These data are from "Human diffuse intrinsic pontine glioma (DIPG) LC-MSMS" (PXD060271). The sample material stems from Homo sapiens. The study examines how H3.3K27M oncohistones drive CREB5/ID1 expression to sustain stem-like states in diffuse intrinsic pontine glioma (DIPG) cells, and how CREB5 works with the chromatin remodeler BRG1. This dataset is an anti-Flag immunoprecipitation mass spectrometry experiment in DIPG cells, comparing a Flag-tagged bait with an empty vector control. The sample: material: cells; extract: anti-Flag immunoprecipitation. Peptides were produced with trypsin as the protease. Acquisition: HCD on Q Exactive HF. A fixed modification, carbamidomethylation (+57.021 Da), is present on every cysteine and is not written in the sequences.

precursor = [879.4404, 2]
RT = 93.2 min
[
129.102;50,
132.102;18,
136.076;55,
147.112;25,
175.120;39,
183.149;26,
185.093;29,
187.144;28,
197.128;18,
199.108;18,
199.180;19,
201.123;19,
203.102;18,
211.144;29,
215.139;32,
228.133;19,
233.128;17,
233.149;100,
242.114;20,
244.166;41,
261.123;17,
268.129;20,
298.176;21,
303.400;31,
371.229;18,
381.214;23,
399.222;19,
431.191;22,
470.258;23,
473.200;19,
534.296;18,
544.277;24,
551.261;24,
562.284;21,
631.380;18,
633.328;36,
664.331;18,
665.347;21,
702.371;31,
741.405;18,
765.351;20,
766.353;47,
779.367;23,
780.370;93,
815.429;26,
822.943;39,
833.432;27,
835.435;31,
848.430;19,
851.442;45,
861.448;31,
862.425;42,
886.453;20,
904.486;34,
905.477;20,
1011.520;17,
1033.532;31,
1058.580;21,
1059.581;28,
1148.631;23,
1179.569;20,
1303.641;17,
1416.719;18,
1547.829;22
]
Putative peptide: YPTSIASLAFSNDGTTL (confidence 90%)
Mods: none; Chemical formula: C78H120N18O28; Theoretical neutral mass: 1756.8519 Da; Precursor mass error: +8.1 ppm; Bonds covered: 7 of 16; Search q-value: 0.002; Specificity: one end was not made by the enzyme
Assigned peaks: y1 (132.102); Imm-Y (136.076); y2-H2O (215.139); a2 (233.128); y2 (233.149); b2 (261.123); int. PTSI (399.222); b4-H2O (431.191); int. PTSIA (470.258); a5 (534.296); b5-H2O (544.277); b5 (562.284); b6 (633.328); b8-H2O (815.429); b8 (833.432); b9-H2O (886.453); b9 (904.486); b10-H2O (1033.532); y12-NH3 (1179.569)